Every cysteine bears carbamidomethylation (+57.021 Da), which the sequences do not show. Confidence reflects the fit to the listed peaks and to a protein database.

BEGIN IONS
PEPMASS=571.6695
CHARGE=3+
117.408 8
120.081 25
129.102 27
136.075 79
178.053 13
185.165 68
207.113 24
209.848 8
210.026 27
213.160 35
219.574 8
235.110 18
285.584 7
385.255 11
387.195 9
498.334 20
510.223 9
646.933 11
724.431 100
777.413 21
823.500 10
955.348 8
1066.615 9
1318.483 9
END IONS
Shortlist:
1. VLYASLDKVPELPIR	0.90
Elemental formula: C80H133N19O22
Explained intensity: 59%
Bond coverage: 6 of 14
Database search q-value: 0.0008
Residues the ladder does not order: V1-L2, Y3-L6, D7-K8, P10-E11, P13-R15
Matched peaks:
136.075 → immonium Y
185.165 → a2
213.160 → b2
385.255 → y3
498.334 → y4
724.431 → y6
823.500 → y7
1066.615 → y9

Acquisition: Proteins were digested with trypsin. Acquisition instrument: Orbitrap Fusion. Charge deconvolution was applied to those fragments whose charge was readable.